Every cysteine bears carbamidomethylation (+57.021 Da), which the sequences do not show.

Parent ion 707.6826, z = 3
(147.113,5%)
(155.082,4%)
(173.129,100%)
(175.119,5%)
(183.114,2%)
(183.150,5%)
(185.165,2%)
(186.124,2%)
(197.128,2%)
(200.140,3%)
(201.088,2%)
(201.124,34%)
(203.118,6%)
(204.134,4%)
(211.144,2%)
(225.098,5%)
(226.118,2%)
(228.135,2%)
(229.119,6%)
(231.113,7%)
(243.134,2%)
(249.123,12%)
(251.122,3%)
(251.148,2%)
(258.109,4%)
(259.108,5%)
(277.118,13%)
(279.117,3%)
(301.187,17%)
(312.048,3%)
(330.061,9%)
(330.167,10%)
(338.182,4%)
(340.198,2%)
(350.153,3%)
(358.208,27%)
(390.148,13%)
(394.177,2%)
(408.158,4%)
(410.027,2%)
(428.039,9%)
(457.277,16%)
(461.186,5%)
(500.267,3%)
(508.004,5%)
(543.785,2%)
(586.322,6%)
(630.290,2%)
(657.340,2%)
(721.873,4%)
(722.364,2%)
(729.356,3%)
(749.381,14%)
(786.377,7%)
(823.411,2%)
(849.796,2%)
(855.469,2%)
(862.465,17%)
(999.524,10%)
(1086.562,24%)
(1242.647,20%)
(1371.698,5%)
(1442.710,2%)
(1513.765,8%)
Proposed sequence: TVEFMAAEGVSHLYEVGPGK (very high)
Monoisotopic mass: 2120.0248 Da
Share of listed intensity explained: 82%
Observed mass: 2120.026 Da
Order not shown by the fragments: T1-V2, F4-M5, G9-V10
Matched peaks: 147.113 = y1, 155.082 = int. GP, 173.129 = a2, 183.114 = b2-H2O, 186.124 = y2-H2O, 201.088 = int. AE, 201.124 = b2, 204.134 = y2, 225.098 = int. SH, 229.119 = int. VE, 249.123 = int. EF-CO, 251.122 = int. FM-CO, 251.148 = int. HL, 258.109 = int. AEG, 259.108 = int. EF-H2O, 277.118 = int. EF, 279.117 = int. FM, 301.187 = y3, 330.167 = b3, 338.182 = int. SHL, 340.198 = y4-H2O, 350.153 = int. FMA, 358.208 = y4, 390.148 = int. EFM-H2O, 408.158 = int. EFM, 457.277 = y5, 500.267 = y9++, 543.785 = y10++, 586.322 = y6, 630.290 = b12++, 721.873 = y14++, 749.381 = y7, 862.465 = y8, 999.524 = y9, 1086.562 = y10, 1242.647 = y12, 1371.698 = y13, 1513.765 = y15

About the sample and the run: Runs appear to be phosphoproteomic analyses (HAMMOC phosphopeptide enrichment) of Klebsiella pneumoniae and a magA-related sample. For digestion, trypsin was used.